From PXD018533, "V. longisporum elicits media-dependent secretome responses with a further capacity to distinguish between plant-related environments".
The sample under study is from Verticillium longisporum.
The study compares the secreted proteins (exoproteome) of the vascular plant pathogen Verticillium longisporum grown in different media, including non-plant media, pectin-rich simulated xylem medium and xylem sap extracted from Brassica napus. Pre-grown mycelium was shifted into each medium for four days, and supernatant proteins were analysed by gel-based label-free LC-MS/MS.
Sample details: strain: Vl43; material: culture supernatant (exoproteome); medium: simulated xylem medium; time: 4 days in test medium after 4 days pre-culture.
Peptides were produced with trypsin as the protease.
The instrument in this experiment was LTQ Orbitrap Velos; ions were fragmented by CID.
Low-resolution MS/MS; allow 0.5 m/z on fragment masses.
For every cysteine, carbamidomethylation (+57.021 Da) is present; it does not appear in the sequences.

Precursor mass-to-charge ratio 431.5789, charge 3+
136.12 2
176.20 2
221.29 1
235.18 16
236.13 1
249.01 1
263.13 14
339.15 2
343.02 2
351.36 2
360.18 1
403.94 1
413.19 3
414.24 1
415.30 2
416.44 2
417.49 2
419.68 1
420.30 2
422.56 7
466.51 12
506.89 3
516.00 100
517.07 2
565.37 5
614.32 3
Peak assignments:
ion	m/z
y_6(2+)	351.36
y_8(2+) +TE	466.51
y_9(2+) +V	516.00
y_10(2+) +V	565.37
b_2 +YV	263.13
y_9-H2O(2+)	506.89
a_2	235.18
Ranked matches:
1. YVVTELGEVKR (confidence 0.99)
Modified residues: none | Molecular formula: C58H97N15O18 | Monoisotopic mass: 1291.7136 Da | Explained intensity: 80% | Precursor neutral mass: 1291.715 Da